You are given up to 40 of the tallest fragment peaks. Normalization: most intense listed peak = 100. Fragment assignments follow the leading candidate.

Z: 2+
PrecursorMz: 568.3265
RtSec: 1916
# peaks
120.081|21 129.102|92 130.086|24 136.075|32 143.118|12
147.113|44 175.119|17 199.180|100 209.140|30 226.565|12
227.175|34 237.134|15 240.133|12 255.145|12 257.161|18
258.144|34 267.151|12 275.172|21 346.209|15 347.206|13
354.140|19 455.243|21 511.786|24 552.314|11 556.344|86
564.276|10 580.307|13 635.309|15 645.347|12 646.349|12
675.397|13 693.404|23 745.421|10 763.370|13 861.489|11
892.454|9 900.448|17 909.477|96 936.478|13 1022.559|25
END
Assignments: y1 +K at 147.113 | y2 +Q at 275.172 | y3 +A at 346.209 | y5 +PL at 556.344 | y6 +H at 693.404 | y6(2+) at 347.206 | y8 +SE at 909.477 | y8(2+) at 455.243 | y9 +L at 1022.559 | y9(2+) at 511.786 | b2 +IL at 227.175 | b5 +SEH at 580.307 | b8 +PLA at 861.489 | y1-H2O at 129.102 | y1-NH3 at 130.086 | y2-H2O at 257.161 | y2-NH3 at 258.144 | y8-NH3 at 892.454 | a2 at 199.180 | a5 at 552.314 | internal SEH at 354.140
Shortlist: {"ILSEHPLAQK": "99%"}
Mods: none; Elemental formula: C51H86N14O15; Calculated monoisotopic mass: 1134.6397 Da; Neutral mass: 1134.638 Da; Residues the ladder does not order: S3-E4, P6-L7

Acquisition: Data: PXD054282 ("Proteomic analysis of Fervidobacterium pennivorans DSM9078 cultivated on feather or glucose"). This one is from Fervidobacterium pennivorans DSM 9078. The sample: strain: DSM 9078; genome: CP003260. Enzyme: trypsin. The spectra were recorded on Orbitrap Exploris 480.